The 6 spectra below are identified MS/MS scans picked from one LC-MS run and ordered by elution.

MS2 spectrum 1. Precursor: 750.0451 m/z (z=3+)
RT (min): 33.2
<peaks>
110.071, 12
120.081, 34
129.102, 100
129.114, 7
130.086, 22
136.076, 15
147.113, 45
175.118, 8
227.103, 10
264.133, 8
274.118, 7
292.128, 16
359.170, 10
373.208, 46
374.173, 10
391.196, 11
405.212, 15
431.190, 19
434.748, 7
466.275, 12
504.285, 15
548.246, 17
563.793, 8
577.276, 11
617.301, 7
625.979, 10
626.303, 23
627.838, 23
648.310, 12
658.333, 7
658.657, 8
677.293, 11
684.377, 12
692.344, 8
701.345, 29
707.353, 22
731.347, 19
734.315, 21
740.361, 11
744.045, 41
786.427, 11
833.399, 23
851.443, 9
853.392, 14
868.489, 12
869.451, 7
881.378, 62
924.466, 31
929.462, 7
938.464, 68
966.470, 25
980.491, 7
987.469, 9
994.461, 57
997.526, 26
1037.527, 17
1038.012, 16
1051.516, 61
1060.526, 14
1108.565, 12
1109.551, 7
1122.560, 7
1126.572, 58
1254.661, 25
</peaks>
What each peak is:
120.081,Imm-F
129.102,y(1)-H2O
129.114,Imm-R
130.086,y(1)-NH3
147.113,y(1)
227.103,int PE
373.208,y(3)
434.748,y(7)²⁺
548.246,b(4)
563.793,y(9)²⁺
617.301,b(10)-H2O²⁺
626.303,b(10)²⁺
627.838,y(10)²⁺
677.293,b(5)
684.377,y(11)²⁺
734.315,b(6)
744.045,prec-H2O³⁺
786.427,y(13)²⁺
833.399,b(13)²⁺
868.489,y(7)
881.378,b(7)
929.462,b(15)-H2O²⁺
938.464,b(15)²⁺
966.470,a(8)
994.461,b(8)
997.526,y(8)
1051.516,b(17)²⁺
1108.565,y(9)-H2O
1109.551,y(9)-NH3
1122.560,b(9)
1126.572,y(9)
1254.661,y(10)
Peptide matches:
1. FREDEGFIKEEERPLPEK (high, 99%)
Monoisotopic mass: 2247.1172 Da
Measured neutral mass: 2247.113 Da

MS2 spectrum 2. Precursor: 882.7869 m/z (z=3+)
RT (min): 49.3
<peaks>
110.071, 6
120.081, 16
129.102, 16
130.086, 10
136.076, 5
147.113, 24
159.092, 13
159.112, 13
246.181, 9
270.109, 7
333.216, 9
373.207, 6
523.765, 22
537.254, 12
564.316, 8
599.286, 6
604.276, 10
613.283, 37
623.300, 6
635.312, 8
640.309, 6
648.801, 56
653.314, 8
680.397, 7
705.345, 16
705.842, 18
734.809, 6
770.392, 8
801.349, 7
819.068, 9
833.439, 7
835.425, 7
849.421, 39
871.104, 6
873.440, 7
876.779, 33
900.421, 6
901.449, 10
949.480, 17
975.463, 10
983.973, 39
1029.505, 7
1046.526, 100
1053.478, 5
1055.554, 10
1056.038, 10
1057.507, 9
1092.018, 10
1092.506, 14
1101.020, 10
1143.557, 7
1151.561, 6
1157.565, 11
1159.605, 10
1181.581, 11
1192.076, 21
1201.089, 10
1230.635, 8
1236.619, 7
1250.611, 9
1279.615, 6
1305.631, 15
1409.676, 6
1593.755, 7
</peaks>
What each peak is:
110.071,Imm-H
120.081,Imm-F
129.102,y(1)-H2O
130.086,y(1)-NH3
147.113,y(1)
246.181,y(2)
270.109,int PGD
333.216,y(3)
537.254,b(4)
653.314,y(13)-H2O²⁺
680.397,y(6)
770.392,b(13)²⁺
835.425,y(8)-NH3
849.421,b(15)²⁺
876.779,prec-H2O³⁺
975.463,b(18)-NH3²⁺
983.973,b(18)²⁺
1046.526,y(20)-H2O²⁺
1055.554,y(20)²⁺
1057.507,b(19)²⁺
1092.018,b(20)-H2O²⁺
1092.506,b(20)-NH3²⁺
1101.020,b(20)²⁺
1157.565,b(21)²⁺
1181.581,y(22)²⁺
1192.076,b(22)-H2O²⁺
1201.089,b(22)²⁺
1236.619,y(12)
1250.611,b(23)²⁺
1305.631,y(13)-H2O
Peptide matches:
1. QRHDGAFLIRESESAPGDFSLSVK (fairly high, 90%)
Monoisotopic mass: 2645.3198 Da
Measured neutral mass: 2645.339 Da

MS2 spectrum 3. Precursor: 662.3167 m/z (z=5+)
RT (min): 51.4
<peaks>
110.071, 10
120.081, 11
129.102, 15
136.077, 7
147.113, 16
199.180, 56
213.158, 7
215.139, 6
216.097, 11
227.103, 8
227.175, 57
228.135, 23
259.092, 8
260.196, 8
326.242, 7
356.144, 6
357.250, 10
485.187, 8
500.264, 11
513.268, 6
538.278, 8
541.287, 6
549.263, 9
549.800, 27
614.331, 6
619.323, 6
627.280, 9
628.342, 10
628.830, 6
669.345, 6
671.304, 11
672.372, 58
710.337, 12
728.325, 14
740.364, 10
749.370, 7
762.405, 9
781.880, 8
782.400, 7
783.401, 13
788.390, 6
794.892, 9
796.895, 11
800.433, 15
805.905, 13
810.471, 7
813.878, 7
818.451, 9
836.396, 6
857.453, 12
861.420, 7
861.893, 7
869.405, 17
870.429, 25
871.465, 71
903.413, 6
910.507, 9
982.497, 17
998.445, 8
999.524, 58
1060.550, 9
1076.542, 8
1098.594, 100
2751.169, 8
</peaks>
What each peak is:
110.071,Imm-H
549.263,y(9)²⁺
619.323,b(11)-H2O²⁺
627.280,y(5)
628.342,b(6)
671.304,y(11)²⁺
728.325,y(12)²⁺
740.364,y(6)
796.895,b(14)-H2O²⁺
805.905,b(14)²⁺
861.420,b(15)-H2O²⁺
869.405,y(7)
870.429,b(15)²⁺
998.445,y(8)
Peptide matches:
1. EAGRLTQKEEIPEEELNEDVEEIDHAER (fairly high, 90%)
Monoisotopic mass: 3306.5488 Da
Measured neutral mass: 3306.547 Da
Another precursor seems to contribute: IIVQAQPEWLK/2 at m/z 662.88, with y(1) 147.113, b(2) 227.175, y(2) 260.196, b(3) 326.242, y(5) 672.372, y(6) 800.433, y(7) 871.465, y(8) 999.524, y(9) 1098.594

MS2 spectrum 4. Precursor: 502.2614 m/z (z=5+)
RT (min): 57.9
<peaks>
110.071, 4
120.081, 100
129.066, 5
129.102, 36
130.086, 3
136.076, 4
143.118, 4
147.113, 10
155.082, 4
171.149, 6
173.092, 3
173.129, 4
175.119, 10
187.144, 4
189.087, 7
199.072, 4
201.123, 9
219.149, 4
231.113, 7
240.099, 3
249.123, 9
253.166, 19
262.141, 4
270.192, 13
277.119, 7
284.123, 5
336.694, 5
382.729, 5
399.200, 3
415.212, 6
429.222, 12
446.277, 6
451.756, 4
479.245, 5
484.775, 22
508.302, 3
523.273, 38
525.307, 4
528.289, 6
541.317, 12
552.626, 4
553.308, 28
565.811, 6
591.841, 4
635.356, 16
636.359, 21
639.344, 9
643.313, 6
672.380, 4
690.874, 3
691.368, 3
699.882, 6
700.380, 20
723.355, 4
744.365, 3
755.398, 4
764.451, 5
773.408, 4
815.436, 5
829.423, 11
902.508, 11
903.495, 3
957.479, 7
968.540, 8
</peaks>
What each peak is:
120.081,Imm-F
129.102,y(1)-H2O
130.086,y(1)-NH3
147.113,y(1)
399.200,b(9)-H2O²⁺
429.222,b(5)
451.756,y(8)²⁺
508.302,y(9)²⁺
528.289,b(6)
565.811,y(10)²⁺
639.344,y(11)²⁺
643.313,b(7)
744.365,b(8)
902.508,y(8)
Peptide matches:
1. RGTGGVDTAATGSVFDISNLDRLGK (fairly high, 90%)
Monoisotopic mass: 2506.2776 Da
Measured neutral mass: 2506.271 Da

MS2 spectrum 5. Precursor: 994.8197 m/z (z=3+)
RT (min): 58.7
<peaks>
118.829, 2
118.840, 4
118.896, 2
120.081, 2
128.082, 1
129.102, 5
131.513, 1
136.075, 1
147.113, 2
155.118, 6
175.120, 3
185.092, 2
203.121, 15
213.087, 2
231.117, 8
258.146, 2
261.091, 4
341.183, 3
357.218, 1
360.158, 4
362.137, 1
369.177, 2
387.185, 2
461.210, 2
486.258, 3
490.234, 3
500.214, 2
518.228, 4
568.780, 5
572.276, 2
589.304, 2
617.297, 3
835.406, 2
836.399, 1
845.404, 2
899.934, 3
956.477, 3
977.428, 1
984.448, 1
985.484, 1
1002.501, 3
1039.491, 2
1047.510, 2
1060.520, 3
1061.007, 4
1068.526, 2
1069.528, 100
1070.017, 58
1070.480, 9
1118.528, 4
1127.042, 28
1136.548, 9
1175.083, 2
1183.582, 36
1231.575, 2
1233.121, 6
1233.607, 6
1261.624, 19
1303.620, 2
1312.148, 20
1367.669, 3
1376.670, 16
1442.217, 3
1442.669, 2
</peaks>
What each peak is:
120.081,Imm-F
136.075,Imm-Y
175.120,y(1)
185.092,int DP-CO
203.121,a(2)
213.087,int DP
231.117,b(2)
258.146,int TGV
261.091,int ME
360.158,b(3)
362.137,int MET
387.185,int ETGV
461.210,b(4)
490.234,a(5)
500.214,b(5)-H2O
518.228,b(5)
568.780,y(11)²⁺
589.304,a(6)
617.297,b(6)
835.406,y(8)
845.404,b(8)
899.934,y(16)²⁺
956.477,y(17)²⁺
1039.491,y(10)
1060.520,y(19)-H2O²⁺
1061.007,y(19)-NH3²⁺
1069.528,y(19)²⁺
1118.528,y(11)-H2O
1127.042,y(20)²⁺
1136.548,y(11)
1175.083,y(21)-NH3²⁺
1183.582,y(21)²⁺
1233.121,y(22)²⁺
1261.624,y(23)²⁺
1303.620,y(24)-NH3²⁺
1312.148,y(24)²⁺
1367.669,y(25)-H2O²⁺
1376.670,y(25)²⁺
Peptide matches:
1. VMETGVIDPEIQRYNTPGFSGC[Carbamidomethyl]LSGVR (high, 99%)
Monoisotopic mass: 2981.4375 Da
Measured neutral mass: 2981.437 Da

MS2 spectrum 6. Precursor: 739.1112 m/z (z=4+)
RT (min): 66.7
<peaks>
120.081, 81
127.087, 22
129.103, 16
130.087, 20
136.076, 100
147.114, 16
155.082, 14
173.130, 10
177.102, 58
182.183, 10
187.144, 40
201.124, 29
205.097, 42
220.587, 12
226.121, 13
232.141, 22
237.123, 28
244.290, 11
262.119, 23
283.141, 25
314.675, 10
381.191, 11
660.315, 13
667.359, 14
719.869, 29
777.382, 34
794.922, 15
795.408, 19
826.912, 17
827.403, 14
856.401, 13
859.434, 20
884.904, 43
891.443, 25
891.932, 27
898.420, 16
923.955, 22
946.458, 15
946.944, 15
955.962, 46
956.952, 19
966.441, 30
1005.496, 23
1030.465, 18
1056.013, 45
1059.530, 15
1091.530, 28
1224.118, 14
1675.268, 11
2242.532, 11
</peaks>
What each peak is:
120.081,Imm-F
136.076,Imm-Y
173.130,int VT-CO
177.102,a(2)
201.124,int VT
205.097,b(2)
232.141,y(2)
262.119,b(3)
719.869,y(13)²⁺
777.382,y(14)²⁺
794.922,y(15)-CH4SO²⁺
826.912,y(15)²⁺
891.443,y(16)²⁺
923.955,y(17)-CH4SO²⁺
955.962,y(17)²⁺
1005.496,y(18)²⁺
1056.013,y(19)²⁺
1091.530,y(20)²⁺
Peptide matches:
1. GFGFVTYATVEEVDAAM[Oxidation]NARPHKVDGR (fairly high, 90%)
Monoisotopic mass: 2952.4188 Da
Measured neutral mass: 2952.416 Da

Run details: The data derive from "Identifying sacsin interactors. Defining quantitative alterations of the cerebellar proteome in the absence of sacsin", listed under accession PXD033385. Species listed for the study: Homo sapiens and Mus musculus. Sample conditions: strain: C57BL/6; material: cerebellum; genotype: Sacs knockout; extract: whole tissue lysate (8 M urea); method: Orbitrap Exploris 480. Proteins were cut into peptides with trypsin. The peptide ions were fragmented by HCD.